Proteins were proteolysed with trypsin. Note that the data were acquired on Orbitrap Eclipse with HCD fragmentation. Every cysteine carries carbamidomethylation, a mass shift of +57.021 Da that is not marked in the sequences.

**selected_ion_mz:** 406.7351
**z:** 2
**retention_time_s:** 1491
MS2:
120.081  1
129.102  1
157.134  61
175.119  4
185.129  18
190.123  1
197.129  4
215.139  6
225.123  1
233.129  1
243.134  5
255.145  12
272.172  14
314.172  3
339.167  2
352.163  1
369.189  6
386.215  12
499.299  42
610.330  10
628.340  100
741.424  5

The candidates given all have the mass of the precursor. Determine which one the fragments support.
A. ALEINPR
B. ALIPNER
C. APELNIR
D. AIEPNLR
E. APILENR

A, that is, ALEINPR.

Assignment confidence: 0.99
Fragment ions:
175.119 → y(1)
272.172 → y(2)
386.215 → y(3)
499.299 → y(4)
628.340 → y(5)
741.424 → y(6)
185.129 → b(2)
314.172 → b(3)
255.145 → y(2)-NH3
369.189 → y(3)-NH3
610.330 → y(5)-H2O
157.134 → a(2)
215.139 → internal-LE-CO
225.123 → internal-LE-H2O
243.134 → internal-LE